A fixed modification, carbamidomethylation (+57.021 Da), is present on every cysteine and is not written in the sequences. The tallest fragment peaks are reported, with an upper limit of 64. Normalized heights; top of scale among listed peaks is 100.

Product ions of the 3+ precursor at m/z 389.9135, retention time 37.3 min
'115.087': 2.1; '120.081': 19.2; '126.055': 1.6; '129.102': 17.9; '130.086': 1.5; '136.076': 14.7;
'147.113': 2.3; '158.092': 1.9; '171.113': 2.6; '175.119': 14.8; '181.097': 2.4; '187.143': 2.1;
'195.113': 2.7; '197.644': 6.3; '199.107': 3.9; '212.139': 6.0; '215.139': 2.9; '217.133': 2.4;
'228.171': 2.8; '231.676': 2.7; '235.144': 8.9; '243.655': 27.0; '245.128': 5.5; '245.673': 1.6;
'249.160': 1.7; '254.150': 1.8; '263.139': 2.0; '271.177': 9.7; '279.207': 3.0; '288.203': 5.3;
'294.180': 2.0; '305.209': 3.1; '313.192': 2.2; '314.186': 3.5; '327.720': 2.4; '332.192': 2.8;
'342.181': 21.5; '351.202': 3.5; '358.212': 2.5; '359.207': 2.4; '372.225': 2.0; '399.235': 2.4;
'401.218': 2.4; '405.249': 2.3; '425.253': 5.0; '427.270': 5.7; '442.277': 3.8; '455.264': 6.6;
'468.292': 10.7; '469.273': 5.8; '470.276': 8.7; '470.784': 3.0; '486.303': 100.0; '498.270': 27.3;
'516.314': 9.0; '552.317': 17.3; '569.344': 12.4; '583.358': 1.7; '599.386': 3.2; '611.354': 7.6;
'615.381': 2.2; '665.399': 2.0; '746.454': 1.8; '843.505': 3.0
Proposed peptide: VKPPFIPTIR
Assignment confidence: near certain, 98%
Formula: C57H94N14O12 | Error: +0.9 ppm | Intensity explained: 67% | Protein match: Serine/threonine-protein kinase N2 (PKN2, Q16513) | Position in protein: 929-938 | Observed mass: 1166.719 Da | Order not fixed by the main ion series: V1-K2, P7-T8
Peak labels:
'115.087': 2.1 unassigned; '120.081': 19.2 immonium F; '126.055': 1.6 unassigned; '129.102': 17.9 unassigned; '130.086': 1.5 unassigned; '136.076': 14.7 unassigned;
'147.113': 2.3 unassigned; '158.092': 1.9 y1-NH3; '171.113': 2.6 int(PT-CO); '175.119': 14.8 y1; '181.097': 2.4 int(PT-H2O); '187.143': 2.1 int(TI-CO);
'195.113': 2.7 int(PP); '197.644': 6.3 unassigned; '199.107': 3.9 int(PT); '212.139': 6.0 unassigned; '215.139': 2.9 int(TI); '217.133': 2.4 int(PF-CO);
'228.171': 2.8 b2; '231.676': 2.7 unassigned; '235.144': 8.9 y4-NH3^2+; '243.655': 27.0 y4^2+; '245.128': 5.5 int(PF); '245.673': 1.6 unassigned;
'249.160': 1.7 unassigned; '254.150': 1.8 unassigned; '263.139': 2.0 unassigned; '271.177': 9.7 y2-NH3; '279.207': 3.0 unassigned; '288.203': 5.3 y2;
'294.180': 2.0 unassigned; '305.209': 3.1 unassigned; '313.192': 2.2 unassigned; '314.186': 3.5 unassigned; '327.720': 2.4 unassigned; '332.192': 2.8 unassigned;
'342.181': 21.5 int(PPF); '351.202': 3.5 unassigned; '358.212': 2.5 int(PFI); '359.207': 2.4 unassigned; '372.225': 2.0 y3-NH3; '399.235': 2.4 unassigned;
'401.218': 2.4 unassigned; '405.249': 2.3 b4-NH3; '425.253': 5.0 unassigned; '427.270': 5.7 unassigned; '442.277': 3.8 unassigned; '455.264': 6.6 int(PPFI);
'468.292': 10.7 y4-H2O; '469.273': 5.8 y4-NH3; '470.276': 8.7 int(KPPF); '470.784': 3.0 y8^2+; '486.303': 100.0 y4; '498.270': 27.3 unassigned;
'516.314': 9.0 unassigned; '552.317': 17.3 b5-NH3; '569.344': 12.4 b5; '583.358': 1.7 unassigned; '599.386': 3.2 y5; '611.354': 7.6 unassigned;
'615.381': 2.2 unassigned; '665.399': 2.0 b6-NH3; '746.454': 1.8 y6; '843.505': 3.0 y7

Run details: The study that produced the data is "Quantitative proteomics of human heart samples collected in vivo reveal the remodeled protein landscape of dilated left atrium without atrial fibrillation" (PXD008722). Taxon: Homo sapiens. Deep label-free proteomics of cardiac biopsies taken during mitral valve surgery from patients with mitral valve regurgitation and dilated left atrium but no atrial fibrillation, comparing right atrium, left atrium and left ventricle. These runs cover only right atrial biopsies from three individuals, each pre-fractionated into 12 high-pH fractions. Sample details: material: right atrium biopsy; clinical group: mitral valve regurgitation; fraction: 6. The digestion used trypsin. Spectra were acquired by HCD fragmentation; the instrument was Q Exactive.